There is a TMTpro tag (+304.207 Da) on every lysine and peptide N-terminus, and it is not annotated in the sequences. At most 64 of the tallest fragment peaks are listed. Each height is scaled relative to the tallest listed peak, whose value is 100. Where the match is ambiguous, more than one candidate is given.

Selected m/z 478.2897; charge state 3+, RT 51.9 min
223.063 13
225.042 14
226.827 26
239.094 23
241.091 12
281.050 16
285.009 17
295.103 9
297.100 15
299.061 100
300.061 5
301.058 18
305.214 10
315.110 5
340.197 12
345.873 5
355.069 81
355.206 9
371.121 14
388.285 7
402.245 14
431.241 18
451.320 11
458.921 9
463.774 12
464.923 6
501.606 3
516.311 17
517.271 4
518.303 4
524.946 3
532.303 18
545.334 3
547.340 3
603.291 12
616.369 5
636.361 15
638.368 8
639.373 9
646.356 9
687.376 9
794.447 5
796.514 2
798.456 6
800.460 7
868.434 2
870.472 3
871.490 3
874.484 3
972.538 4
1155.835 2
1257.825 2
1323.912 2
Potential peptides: {"RTALGIDINR": "very likely, 90%"}
Modifications: only the fixed ones
Molecular formula: C55[13C]7H110N18[15N]2O18
Precursor mass error: -0.7 ppm
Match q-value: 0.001
Organism: Bdellovibrio bacteriovorus
Measured neutral mass: 1431.847 Da
Residues whose order the peaks leave open: G5-I6, I8-R10
Identified fragments: y3+ 402.245 | y4+ 517.271 | y6+ 687.376 | y7+ 800.460 | y8+ 871.490 | y9+ 972.538 | b7++ 516.311 | b2-NH3+ 545.334 | b3-NH3+ 616.369 | whole tag 305.214

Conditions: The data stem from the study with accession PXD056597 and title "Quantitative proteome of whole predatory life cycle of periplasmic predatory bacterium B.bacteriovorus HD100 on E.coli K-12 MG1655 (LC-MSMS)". Species of origin: Bdellovibrio bacteriovorus HD100. The sample: strain: HD100 and K-12 MG1655; material: cell pellet; genotype: wild type; medium: Ca/HEPES buffer. Protease: trypsin. The data come from Orbitrap Fusion Lumos.